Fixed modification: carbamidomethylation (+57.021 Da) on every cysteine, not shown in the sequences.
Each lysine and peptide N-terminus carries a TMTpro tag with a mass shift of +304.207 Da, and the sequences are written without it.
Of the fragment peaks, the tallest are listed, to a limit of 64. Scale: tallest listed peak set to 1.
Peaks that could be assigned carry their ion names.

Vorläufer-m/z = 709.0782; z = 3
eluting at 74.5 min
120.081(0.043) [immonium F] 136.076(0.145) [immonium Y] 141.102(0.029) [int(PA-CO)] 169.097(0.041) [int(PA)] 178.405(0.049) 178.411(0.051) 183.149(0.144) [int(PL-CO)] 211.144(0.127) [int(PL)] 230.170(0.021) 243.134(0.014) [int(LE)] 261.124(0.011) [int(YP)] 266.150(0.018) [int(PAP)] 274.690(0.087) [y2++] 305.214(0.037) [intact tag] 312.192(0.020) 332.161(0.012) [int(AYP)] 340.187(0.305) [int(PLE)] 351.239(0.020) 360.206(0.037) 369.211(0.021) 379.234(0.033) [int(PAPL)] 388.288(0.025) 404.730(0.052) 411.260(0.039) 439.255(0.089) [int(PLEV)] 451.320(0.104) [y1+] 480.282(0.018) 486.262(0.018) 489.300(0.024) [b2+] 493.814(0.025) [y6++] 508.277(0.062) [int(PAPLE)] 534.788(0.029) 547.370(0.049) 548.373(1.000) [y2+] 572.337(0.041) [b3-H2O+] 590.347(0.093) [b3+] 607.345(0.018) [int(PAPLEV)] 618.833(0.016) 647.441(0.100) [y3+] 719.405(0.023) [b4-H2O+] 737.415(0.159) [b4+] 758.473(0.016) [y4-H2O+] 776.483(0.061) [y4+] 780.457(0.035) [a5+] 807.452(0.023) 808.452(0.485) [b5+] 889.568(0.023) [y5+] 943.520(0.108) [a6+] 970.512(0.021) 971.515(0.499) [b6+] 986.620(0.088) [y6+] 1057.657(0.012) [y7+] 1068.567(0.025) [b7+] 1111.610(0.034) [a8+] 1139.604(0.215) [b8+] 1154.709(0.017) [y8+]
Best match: PSTFAYPAPLEVPK (prob. 99%)
Theoretical neutral mass: 2124.2116 Da; Precursor mass error: +0.5 ppm; Matched intensity: 90%; Cleavages seen: 12 of 13; Source protein: 26S proteasome non-ATPase regulatory subunit 1 (PSMD1, Q99460)

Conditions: The material is from Homo sapiens. Enzymatic digestion was performed using trypsin. Run on Orbitrap Fusion Lumos, fragmented with HCD.